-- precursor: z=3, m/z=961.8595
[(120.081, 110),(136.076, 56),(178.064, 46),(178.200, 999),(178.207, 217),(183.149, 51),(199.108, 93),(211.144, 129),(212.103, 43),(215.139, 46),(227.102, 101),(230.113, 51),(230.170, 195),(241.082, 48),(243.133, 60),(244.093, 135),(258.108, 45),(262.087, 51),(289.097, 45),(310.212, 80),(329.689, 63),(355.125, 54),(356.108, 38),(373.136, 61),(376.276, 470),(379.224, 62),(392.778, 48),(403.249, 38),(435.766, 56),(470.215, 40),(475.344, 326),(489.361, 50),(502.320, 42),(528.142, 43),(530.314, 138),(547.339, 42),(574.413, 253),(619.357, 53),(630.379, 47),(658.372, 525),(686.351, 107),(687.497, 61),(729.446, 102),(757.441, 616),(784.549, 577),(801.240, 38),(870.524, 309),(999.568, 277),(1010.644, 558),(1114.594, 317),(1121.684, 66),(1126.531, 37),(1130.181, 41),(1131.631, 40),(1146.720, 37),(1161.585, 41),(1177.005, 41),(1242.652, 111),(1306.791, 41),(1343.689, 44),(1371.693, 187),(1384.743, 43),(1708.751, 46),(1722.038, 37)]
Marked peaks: 376.276 y1 +K[+229.1629], 475.344 y2 +V, 574.413 y3 +V, 687.497 y4 +L, 784.549 y5 +P, 392.778 y5++, 1010.644 y7 +PE, 530.314 b4, 658.372 b5 +Q, 757.441 b6 +V, 870.524 b7 +L, 999.568 b8 +E, 1114.594 b9 +D, 1242.652 b10 +Q, 1371.693 b11 +E, 1121.684 y8-NH3, 403.249 a3, 502.320 a4, 630.379 a5, 729.446 a6, 183.149 int(PL-CO), 199.108 int(PE-CO), 211.144 int(PL), 215.139 int(LT), 227.102 int(PE), 230.113 int(QE-CO), 243.133 int(LE), 244.093 int(DQ), 258.108 int(QE), 262.087 int(TC[+57.0215]), 289.097 int(C[+57.0215]Q), 310.212 int(PLV), 355.125 int(EDQ-H2O), 373.136 int(EDQ), 230.170 tag ion
Assignment: [+229.1629]-GGSVQVLEDQELTC[+57.0215]QPEPLVVK[+229.1629], probability 0.99
Chemical formula: C120[13C]8H213N29[15N]2O41S; Mass error: +3.5 ppm; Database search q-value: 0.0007; Residues whose order the peaks leave open: G1-V4, L12-Q15, P16-E17

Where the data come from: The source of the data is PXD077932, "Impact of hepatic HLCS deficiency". The biological source of the sample is Mus musculus. Sample conditions: run type: fraction series; material: liver; genotype: Hlcs floxed; time: 24 h fasted; tmt mix: eGFP-injected control and iCre-injected Hlcs liver knockout; fraction: 15. The digest was prepared with trypsin. Data were collected with HCD fragmentation on Orbitrap Fusion Lumos.